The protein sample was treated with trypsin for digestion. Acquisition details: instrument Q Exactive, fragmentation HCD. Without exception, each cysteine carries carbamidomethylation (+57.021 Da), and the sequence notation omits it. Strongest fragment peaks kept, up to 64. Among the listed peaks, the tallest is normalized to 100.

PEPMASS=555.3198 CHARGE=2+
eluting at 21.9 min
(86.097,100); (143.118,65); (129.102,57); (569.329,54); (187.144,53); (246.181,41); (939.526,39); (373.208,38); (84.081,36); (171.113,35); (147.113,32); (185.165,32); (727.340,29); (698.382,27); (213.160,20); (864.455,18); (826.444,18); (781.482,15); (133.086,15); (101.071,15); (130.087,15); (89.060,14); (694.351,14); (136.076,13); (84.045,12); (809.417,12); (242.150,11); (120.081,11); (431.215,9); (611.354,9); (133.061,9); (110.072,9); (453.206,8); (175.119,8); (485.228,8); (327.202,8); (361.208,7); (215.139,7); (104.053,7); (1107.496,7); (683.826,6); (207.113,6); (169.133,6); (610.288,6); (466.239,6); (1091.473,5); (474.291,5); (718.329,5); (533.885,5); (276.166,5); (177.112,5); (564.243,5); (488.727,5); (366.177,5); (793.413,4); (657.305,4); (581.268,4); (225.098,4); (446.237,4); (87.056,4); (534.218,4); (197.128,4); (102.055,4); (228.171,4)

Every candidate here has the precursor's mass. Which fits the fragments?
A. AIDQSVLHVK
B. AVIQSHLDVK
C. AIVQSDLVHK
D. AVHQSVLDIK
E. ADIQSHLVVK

Option B: AVIQSHLDVK.

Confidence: secure
Annotated peaks: 147.11 y1 | 246.18 y2 | 361.21 y3 | 474.29 y4 | 611.35 y5 | 698.38 y6 | 826.44 y7 | 939.53 y8 | 171.11 b2 | 864.46 b8 | 129.10 y1-H2O | 130.09 y1-NH3 | 228.17 y2-H2O | 809.42 y7-NH3 | 143.12 a2 | 185.17 internal-VI-CO | 213.16 internal-VI | 225.10 internal-SH | 242.15 internal-IQ | 366.18 internal-HLD | 453.21 internal-SHLD | 466.24 internal-IQSH | 84.05 immonium Q-NH3 | 84.08 immonium K-NH3 | 86.10 immonium L/I | 101.07 immonium Q | 110.07 immonium H